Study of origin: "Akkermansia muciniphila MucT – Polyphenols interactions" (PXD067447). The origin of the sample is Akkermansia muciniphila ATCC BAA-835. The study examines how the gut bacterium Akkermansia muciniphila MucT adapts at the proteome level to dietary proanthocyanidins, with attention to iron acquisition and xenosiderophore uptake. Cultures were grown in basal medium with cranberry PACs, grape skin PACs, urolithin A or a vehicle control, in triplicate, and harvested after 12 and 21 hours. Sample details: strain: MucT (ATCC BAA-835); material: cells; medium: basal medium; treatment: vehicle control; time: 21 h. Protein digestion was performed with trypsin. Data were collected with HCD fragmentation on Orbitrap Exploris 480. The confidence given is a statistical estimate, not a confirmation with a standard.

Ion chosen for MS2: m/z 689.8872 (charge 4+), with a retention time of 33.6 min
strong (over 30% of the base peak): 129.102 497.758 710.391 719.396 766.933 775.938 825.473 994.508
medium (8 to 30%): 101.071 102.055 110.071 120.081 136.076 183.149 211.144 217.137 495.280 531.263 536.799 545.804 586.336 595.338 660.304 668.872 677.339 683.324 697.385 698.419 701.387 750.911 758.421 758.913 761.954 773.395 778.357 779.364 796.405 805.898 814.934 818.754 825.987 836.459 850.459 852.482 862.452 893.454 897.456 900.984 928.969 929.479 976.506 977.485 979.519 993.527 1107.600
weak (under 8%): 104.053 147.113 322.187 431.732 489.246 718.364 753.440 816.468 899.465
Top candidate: IRLESVPGHTVFTIVIPTINNHGKN
Assignment confidence: almost certain, 99%
Not ruled out: n/a
PTMs: none
Chemical formula: C124H202N36O35
Calculated mass: 2755.5133 Da
Precursor error: +2.3 ppm
Intensity explained: 59%
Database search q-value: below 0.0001
Protein: histidine kinase (Amuc_0858, B2UQF6)
Neutral mass: 2755.520 Da
Order not shown by the fragments: I1-V6, P7-H9, N20-N25
Interpreted peaks: {"y6": 683.324, "y7": 796.405, "y8": 897.456, "y9": 994.508, "y9++": 497.758, "y10": 1107.600, "b6": 698.419, "b9++": 495.280, "b10++": 545.804, "b11++": 595.338, "b12++": 668.872, "b13++": 719.396, "b14++": 775.938, "b15++": 825.473, "y9-H2O": 976.506, "y9-NH3": 977.485, "y9-NH3++": 489.246, "b10-H2O++": 536.799, "b11-H2O++": 586.336, "b13-H2O++": 710.391, "b14-H2O++": 766.933, "b15-H2O++": 816.468, "int IP-CO": 183.149, "int IP": 211.144, "int PTINNH": 677.339, "immonium E": 102.055, "immonium H": 110.071, "immonium F": 120.081}